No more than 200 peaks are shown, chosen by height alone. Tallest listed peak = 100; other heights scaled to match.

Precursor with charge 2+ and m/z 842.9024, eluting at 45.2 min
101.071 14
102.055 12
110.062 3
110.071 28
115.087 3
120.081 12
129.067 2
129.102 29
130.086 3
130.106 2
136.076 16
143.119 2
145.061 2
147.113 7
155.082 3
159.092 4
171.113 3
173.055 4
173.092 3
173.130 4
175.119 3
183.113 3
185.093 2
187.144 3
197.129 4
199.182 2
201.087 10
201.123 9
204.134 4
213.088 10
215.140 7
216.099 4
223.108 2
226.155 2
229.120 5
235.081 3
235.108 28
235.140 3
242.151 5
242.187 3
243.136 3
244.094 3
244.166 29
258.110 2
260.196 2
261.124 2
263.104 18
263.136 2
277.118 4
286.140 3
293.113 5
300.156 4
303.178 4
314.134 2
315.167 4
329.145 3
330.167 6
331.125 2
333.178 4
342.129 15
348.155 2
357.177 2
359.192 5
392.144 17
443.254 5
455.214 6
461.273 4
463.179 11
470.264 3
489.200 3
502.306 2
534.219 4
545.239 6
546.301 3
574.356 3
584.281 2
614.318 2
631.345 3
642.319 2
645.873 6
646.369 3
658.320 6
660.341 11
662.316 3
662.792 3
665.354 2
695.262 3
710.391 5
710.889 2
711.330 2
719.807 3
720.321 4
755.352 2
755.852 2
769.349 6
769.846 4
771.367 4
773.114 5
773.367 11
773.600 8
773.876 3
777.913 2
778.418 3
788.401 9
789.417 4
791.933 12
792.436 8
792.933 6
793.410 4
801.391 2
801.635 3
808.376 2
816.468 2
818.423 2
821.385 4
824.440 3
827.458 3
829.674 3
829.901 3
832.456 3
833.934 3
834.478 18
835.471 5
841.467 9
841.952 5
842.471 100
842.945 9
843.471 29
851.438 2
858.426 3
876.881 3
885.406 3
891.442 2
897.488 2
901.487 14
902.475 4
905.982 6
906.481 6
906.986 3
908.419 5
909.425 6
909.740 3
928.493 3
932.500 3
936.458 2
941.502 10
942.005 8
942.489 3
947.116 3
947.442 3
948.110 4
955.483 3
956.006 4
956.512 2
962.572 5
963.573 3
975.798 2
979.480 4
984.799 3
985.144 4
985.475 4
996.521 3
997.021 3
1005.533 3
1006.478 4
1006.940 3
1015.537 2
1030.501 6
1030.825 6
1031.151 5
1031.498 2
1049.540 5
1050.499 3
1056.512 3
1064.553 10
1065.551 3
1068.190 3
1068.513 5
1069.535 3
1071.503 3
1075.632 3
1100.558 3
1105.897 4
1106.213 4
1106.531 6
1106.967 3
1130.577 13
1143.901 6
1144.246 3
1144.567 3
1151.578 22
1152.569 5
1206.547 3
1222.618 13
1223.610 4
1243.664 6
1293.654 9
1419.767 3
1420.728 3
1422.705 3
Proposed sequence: DFEAASYLQGLMDPK (confidence 0.99)
Monoisotopic mass: 1683.7814 Da | Precursor mass error: +5.2 ppm | Explained intensity: 27% | Backbone bonds with an ion: 11 of 14 | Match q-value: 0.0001 | From protein: Phosphoesterase, RecJ-like:TrkA-N:Phosphoesterase, DHHA1 (MMP0285, Q6M0I5) | Protein's organism: Methanococcus maripaludis | Precursor neutral mass: 1683.790 Da
Ions assigned:
| m/z | ion |
|---|---|
| 147.11 | y1 |
| 244.17 | y2 |
| 359.19 | y3 |
| 660.34 | y6 |
| 788.40 | y7 |
| 901.49 | y8 |
| 1064.55 | y9 |
| 1151.58 | y10 |
| 1222.62 | y11 |
| 1293.65 | y12 |
| 1422.71 | y13 |
| 263.10 | b2 |
| 392.14 | b3 |
| 463.18 | b4 |
| 534.22 | b5 |
| 129.10 | y1-H2O |
| 130.09 | y1-NH3 |
| 226.16 | y2-H2O |
| 642.32 | y6-H2O |
| 771.37 | y7-NH3 |
| 235.11 | a2 |
| 348.16 | internal-FEA |
| 101.07 | imm(Q) |
| 102.06 | imm(E) |
| 120.08 | imm(F) |
| 136.08 | imm(Y) |
| 130.11 | y1-H2O M+1 |
| 1065.55 | y9 M+1 |
Likely also present: SLELIDELNINGTVR [z=2] - y1 175.12, b2 201.12, b3 330.17, b4 443.25, y5 546.30, y10 1130.58, y11 1243.66

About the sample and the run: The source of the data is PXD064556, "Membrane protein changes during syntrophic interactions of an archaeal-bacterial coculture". Species listed for the study: Nitratidesulfovibrio vulgaris str. Hildenborough and Methanococcus maripaludis S2. Sample conditions: treatment: monoculture; material: whole cells; medium: CCMA medium, anaerobic, 37 °C; time: stationary phase. Proteins were proteolysed with trypsin. Spectra were recorded on Orbitrap Exploris 480 using HCD fragmentation.